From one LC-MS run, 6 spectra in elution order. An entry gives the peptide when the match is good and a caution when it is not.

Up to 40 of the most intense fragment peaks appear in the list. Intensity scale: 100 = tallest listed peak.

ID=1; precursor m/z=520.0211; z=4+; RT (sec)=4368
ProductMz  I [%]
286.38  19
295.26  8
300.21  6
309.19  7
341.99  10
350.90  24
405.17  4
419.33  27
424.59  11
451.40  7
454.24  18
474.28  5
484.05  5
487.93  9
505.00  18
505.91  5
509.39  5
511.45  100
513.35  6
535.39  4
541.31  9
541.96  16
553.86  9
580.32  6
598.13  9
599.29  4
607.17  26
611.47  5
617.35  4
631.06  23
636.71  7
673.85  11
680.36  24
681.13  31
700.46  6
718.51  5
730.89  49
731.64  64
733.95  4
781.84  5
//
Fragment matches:
| m/z | ion |
|---|---|
| 474.28 | y4 |
| 541.31 | y9++ |
| 607.17 | y10++ |
| 680.36 | y11++ |
| 454.24 | y11+++ |
| 730.89 | y12++ |
| 487.93 | y12+++ |
| 553.86 | y14+++ |
| 419.33 | b1 |
| 617.35 | b3 |
| 718.51 | b4 |
| 733.95 | b10++ |
| 700.46 | b4-H2O |
Best hit: [TMTpro]-NPTTFMGHYLHEVAR
Reliability: high
Close rivals: -

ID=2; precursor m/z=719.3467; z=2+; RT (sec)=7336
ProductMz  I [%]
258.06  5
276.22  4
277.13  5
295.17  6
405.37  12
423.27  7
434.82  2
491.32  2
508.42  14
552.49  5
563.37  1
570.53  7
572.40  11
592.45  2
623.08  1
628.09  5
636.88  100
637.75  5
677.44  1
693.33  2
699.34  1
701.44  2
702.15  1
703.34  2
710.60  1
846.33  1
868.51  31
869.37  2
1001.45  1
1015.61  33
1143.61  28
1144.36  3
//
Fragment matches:
| m/z | ion |
|---|---|
| 295.17 | y2 |
| 423.27 | y3 |
| 491.32 | b2 |
| 592.45 | b3 |
| 868.51 | b5 |
| 1015.61 | b6 |
| 1143.61 | b7 |
| 277.13 | y2-H2O |
| 405.37 | y3-H2O |
| 699.34 | y5-H2O |
| 869.37 | b5 isotope |
Best hit: [TMTpro]-ADTEFFQEF
Reliability: high
Close rivals: -

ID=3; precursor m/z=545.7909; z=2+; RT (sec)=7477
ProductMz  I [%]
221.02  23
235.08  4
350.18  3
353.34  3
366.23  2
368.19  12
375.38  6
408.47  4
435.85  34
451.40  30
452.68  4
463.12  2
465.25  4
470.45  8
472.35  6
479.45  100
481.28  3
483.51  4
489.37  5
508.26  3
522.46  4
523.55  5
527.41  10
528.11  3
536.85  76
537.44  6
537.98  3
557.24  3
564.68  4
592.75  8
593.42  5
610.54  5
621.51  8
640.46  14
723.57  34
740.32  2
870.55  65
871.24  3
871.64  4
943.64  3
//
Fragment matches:
| m/z | ion |
|---|---|
| 221.02 | y2 |
| 368.19 | y3 |
| 481.28 | y4 |
| 523.55 | b2 |
| 610.54 | b3 |
| 723.57 | b4 |
| 870.55 | b5 |
| 350.18 | y3-H2O |
| 621.51 | y6-H2O |
| 536.85 | prec-H2O++ |
Best hit: [TMTpro]-FASLFSD
Reliability: high
Close rivals: -

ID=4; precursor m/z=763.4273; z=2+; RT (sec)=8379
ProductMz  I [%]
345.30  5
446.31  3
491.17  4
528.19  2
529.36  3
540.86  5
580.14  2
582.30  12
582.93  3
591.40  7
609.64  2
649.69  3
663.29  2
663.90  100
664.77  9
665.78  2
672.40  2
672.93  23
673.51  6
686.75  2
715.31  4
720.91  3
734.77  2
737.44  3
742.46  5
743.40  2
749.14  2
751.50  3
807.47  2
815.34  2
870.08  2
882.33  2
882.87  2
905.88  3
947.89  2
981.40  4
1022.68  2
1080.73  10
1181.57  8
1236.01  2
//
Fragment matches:
| m/z | ion |
|---|---|
| 345.30 | y2 |
| 446.31 | y3 |
| 882.33 | b5 |
| 981.40 | b6 |
| 1080.73 | b7 |
| 1181.57 | b8 |
Best hit: [TMTpro]-SIITYVVTYY
Reliability: fairly high
Close rivals: -

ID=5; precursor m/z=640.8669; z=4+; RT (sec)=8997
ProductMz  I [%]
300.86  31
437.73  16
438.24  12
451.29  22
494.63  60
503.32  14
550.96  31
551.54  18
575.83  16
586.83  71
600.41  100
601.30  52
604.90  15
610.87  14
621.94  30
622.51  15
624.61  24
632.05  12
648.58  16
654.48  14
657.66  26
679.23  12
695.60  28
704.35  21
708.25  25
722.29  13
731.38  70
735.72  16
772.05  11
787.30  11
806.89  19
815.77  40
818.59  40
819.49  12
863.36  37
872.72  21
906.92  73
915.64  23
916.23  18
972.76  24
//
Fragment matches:
| m/z | ion |
|---|---|
| 503.32 | y5 |
| 600.41 | y6 |
| 300.86 | y6++ |
| 731.38 | y7 |
| 818.59 | y8 |
| 624.61 | y12++ |
| 695.60 | y14++ |
| 787.30 | y16++ |
| 872.72 | y18++ |
| 704.35 | b5 |
| 657.66 | b12++ |
| 708.25 | b13++ |
| 772.05 | b14++ |
| 815.77 | b15++ |
| 915.64 | b17++ |
| 648.58 | b12-H2O++ |
| 601.30 | y6 isotope |
| 819.49 | y8 isotope |
Best hit: [TMTpro]-LSAAGIGLLAAATQSLSMPASLGR
Reliability: fairly high
Close rivals: -

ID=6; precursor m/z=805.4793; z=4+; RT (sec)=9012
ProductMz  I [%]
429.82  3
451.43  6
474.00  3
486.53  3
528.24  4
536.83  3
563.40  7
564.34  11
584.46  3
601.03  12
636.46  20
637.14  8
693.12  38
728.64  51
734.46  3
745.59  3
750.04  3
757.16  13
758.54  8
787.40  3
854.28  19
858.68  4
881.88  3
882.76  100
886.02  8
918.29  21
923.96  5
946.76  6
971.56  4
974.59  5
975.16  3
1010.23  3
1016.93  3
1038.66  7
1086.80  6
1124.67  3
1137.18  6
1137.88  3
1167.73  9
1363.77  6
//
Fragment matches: no ion series assigned
Best hit: no confident match

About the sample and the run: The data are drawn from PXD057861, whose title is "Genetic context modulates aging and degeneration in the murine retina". Species: Mus musculus. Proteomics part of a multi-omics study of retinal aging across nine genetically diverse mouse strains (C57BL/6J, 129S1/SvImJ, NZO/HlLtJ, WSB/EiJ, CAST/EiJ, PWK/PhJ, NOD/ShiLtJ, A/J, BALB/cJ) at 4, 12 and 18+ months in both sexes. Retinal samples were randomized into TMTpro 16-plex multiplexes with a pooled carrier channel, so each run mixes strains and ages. Sample conditions: material: retina; mixed conditions: nine mouse strains at 4, 12 and 18 months, both sexes, plus pooled carrier channel. The digest was prepared with trypsin. Instrument used: Orbitrap Eclipse. Fragmentation used: CID. Expect fragment mass errors of up to 0.5 m/z.